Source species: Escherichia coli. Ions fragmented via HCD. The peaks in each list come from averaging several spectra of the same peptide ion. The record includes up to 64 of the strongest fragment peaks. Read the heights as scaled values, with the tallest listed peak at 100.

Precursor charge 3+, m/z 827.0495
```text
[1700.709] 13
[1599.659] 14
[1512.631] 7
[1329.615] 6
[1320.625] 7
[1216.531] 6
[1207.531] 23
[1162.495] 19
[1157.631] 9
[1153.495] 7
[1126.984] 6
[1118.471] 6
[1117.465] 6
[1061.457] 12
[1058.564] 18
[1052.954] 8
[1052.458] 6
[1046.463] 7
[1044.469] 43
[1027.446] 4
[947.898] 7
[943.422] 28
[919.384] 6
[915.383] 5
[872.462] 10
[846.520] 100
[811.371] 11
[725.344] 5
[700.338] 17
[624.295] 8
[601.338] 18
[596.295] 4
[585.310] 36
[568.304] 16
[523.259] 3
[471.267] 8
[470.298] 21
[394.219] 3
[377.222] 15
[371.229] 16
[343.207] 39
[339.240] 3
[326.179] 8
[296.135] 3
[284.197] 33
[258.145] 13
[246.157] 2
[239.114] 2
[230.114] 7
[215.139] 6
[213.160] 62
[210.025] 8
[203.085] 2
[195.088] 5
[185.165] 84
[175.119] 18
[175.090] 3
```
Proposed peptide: LVAMGGIGHTSC(+31.99)LYTDQDNQPAR - secure, 98%
Modifications: dioxidation on C12 | Formula: C102H163N31O37S2 | Calculated mass: 2478.1268 Da | Cleavages seen: 13 of 22 | From protein: Bifunctional aldehyde-alcohol dehydrogenase AdhE (adhE, P0A9Q7) | Residues whose order the peaks leave open: L1-V2, M4-I7, G8-C12, D16-Q17
Fragment annotation:
175.090 → internal AM-28
175.119 → y1
185.165 → a2
195.088 → internal GH
203.085 → internal AM
213.160 → b2
239.114 → internal HT
246.157 → y2
284.197 → b3
296.135 → internal GHT
326.179 → y3-17
343.207 → y3
471.267 → y4
585.310 → y5
700.338 → y6
811.371 → y7-17
919.384 → y16^2
943.422 → y8
1027.446 → y9-17
1044.469 → y9
1207.531 → y10
1320.625 → y11